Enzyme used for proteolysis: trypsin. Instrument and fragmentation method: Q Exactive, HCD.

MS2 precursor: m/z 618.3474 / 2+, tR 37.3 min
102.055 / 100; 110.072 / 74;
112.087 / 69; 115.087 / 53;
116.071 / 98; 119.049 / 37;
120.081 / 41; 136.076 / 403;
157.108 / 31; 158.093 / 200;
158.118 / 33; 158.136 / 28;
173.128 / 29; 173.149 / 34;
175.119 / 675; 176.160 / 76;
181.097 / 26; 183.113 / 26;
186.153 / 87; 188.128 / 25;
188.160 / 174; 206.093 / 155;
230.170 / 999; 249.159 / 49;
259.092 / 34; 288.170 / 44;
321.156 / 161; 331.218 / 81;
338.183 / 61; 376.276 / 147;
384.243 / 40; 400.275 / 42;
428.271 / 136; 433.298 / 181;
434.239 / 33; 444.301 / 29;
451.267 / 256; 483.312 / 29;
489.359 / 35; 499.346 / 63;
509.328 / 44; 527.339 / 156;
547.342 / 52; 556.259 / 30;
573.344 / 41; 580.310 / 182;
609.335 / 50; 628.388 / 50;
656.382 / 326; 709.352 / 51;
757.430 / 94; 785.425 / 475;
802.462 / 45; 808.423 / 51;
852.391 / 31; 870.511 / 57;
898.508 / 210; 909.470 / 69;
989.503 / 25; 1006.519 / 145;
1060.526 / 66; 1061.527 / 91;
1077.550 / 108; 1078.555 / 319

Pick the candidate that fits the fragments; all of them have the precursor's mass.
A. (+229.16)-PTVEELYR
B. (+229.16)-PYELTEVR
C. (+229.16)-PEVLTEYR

Option A. Matches among the b and y ions: 12 for A, 2 for B and 4 for C.

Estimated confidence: 0.99
Explained peaks: {"imm E": 102.055, "imm R-NH3": 112.087, "imm Y": 136.076, "y1-H2O": 157.108, "y1-NH3": 158.093, "y1": 175.119, "tag ion": 230.170, "internal EE": 259.092, "y2-NH3": 321.156, "y2": 338.183, "a2": 400.275, "b2": 428.271, "y3-NH3": 434.239, "y3": 451.267, "a3": 499.346, "b3-H2O": 509.328, "b3": 527.339, "y4": 580.310, "precursor-H2O^2": 609.335, "a4": 628.388, "b4": 656.382, "y5": 709.352, "a5": 757.430, "b5": 785.425, "y6": 808.423, "a6": 870.511, "b6": 898.508, "y7": 909.470}